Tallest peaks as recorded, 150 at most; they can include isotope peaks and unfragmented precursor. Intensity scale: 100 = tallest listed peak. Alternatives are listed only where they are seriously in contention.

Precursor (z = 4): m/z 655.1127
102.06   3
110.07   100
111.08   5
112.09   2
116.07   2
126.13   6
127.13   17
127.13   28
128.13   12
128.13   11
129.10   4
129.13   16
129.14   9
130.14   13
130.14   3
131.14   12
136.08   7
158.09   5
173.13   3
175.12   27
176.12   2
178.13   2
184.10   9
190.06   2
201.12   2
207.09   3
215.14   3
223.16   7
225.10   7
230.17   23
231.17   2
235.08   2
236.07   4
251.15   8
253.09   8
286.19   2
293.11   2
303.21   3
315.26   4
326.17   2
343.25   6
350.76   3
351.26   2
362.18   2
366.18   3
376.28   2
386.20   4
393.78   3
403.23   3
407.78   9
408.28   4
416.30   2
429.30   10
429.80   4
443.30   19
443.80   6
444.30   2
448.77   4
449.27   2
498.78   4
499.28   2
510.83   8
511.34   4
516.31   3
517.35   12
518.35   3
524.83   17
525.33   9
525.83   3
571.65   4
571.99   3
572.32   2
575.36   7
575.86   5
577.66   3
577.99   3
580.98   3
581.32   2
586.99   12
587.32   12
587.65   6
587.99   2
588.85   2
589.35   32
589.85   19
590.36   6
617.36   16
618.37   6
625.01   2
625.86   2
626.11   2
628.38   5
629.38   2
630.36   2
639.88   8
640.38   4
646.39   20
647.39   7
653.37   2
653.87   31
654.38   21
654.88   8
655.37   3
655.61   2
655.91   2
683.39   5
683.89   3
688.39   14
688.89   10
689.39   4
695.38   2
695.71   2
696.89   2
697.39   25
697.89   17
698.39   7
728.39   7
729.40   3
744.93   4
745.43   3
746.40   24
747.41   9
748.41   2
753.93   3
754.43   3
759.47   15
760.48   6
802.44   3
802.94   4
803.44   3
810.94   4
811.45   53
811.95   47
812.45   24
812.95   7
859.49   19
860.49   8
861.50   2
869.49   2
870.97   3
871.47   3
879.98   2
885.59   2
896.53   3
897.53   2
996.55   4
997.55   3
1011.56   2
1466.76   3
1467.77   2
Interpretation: (tmt)-IK(tmt)NAYEESLDHLETLK(succ)R
Certainty: very likely
Chemical formula: C110[13C]8H191N27[15N]2O37; Theoretical neutral mass: 2616.4165 Da; Error: +2.0 ppm; Source protein: Myosin-1 (Myh1, Q5SX40); Residues: 1491-1507; Neutral mass: 2616.422 Da; Order not fixed by the main ion series: E7-S8
Annotation: 102.06 -> imm. E, 110.07 -> imm. H, 111.08 -> imm. H isotope, 112.09 -> imm. R-NH3, 126.13 -> reporter, 127.13 -> reporter, 127.13 -> reporter, 128.13 -> reporter, 128.13 -> reporter, 129.13 -> reporter, 129.14 -> reporter, 130.14 -> reporter, 130.14 -> reporter, 131.14 -> reporter, 136.08 -> imm. Y, 158.09 -> y1-NH3, 173.13 -> internal SL-CO, 175.12 -> y1, 176.12 -> y1 isotope, 201.12 -> internal SL, 215.14 -> internal TL, 223.16 -> internal HL-CO, 225.10 -> internal DH-CO, 230.17 -> whole tag, 231.17 -> whole tag isotope, 251.15 -> internal HL, 253.09 -> internal DH, 293.11 -> internal YE, 315.26 -> a1, 343.25 -> b1, 350.76 -> b2^2+, 351.26 -> b2^2+ isotope, 366.18 -> internal LDH, 386.20 -> y2-NH3, 403.23 -> y2, 407.78 -> b3^2+, 408.28 -> b3^2+ isotope, 443.30 -> b4^2+, 443.80 -> b4^2+ isotope, 444.30 -> b4^2+ 2nd isotope, 498.78 -> y7^2+, 499.28 -> y7^2+ isotope, 516.31 -> y3, 524.83 -> b5^2+, 525.33 -> b5^2+ isotope, 525.83 -> b5^2+ 2nd isotope, 586.99 -> b11^3+, 587.32 -> b11^3+ isotope, 587.65 -> b11^3+ 2nd isotope, 587.99 -> b11^3+ 3rd isotope, 589.35 -> b6^2+, 589.85 -> b6^2+ isotope, 590.36 -> b6^2+ 2nd isotope, 617.36 -> y4, 618.37 -> y4 isotope, 688.39 -> b8-H2O^2+, 688.89 -> b8-H2O^2+ isotope, 689.39 -> b8-H2O^2+ 2nd isotope, 697.39 -> b8^2+, 697.89 -> b8^2+ isotope, 698.39 -> b8^2+ 2nd isotope, 728.39 -> y5-H2O, 729.40 -> y5-H2O isotope, 744.93 -> b9-H2O^2+, 745.43 -> b9-H2O^2+ isotope, 746.40 -> y5, 747.41 -> y5 isotope, 748.41 -> y5 2nd isotope, 753.93 -> b9^2+, 754.43 -> b9^2+ isotope, 802.44 -> b10-H2O^2+, 802.94 -> b10-NH3^2+, 803.44 -> b10-NH3^2+ isotope, 811.45 -> b10^2+, 811.95 -> b10^2+ isotope, 812.45 -> b10^2+ 2nd isotope, 812.95 -> b10^2+ 3rd isotope, 859.49 -> y6, 860.49 -> y6 isotope, 861.50 -> y6 2nd isotope, 870.97 -> b11-H2O^2+, 871.47 -> b11-H2O^2+ isotope, 879.98 -> b11^2+, 885.59 -> b4, 996.55 -> y7, 997.55 -> y7 isotope

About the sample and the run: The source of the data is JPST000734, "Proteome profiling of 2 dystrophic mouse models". The sample was obtained from Mus musculus. The sample: strain: C57BL/6 background; material: tibialis anterior muscle; health: mixed: healthy and Duchenne muscular dystrophy models; time: 16 weeks of age; multiplexed genotypes: wild type, mdx, mdx52 (3 mice each); fraction: IEF fraction 57. Protein digestion was performed with trypsin. Run on Q Exactive, fragmented with HCD.